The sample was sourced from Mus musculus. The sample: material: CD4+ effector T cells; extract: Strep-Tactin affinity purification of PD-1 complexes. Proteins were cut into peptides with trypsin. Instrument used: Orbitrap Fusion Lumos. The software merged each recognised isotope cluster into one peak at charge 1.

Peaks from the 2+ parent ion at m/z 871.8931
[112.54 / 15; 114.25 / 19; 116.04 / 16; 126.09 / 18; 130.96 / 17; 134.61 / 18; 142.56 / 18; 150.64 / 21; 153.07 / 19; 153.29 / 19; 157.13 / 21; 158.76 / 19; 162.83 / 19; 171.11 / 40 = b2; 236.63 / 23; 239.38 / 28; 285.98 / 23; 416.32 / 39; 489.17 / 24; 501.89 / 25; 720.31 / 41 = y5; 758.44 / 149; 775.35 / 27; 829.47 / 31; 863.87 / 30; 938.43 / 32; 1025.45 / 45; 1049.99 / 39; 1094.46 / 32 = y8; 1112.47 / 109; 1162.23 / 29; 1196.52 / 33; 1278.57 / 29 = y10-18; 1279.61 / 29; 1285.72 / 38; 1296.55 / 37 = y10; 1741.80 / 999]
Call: VAEFTTNLM(+15.99)EEEE(+57.02)K - 10% or VAEFTTNLM(+15.99)EE(+57.02)EEK - 10% or VAEFTTNLM(+15.99)EEE(+57.02)EK - 10% or VAEFTTNLM(+15.99)E(+57.02)EEEK - 10%
The site of the modification is ambiguous.
Measured neutral mass: 1741.772 Da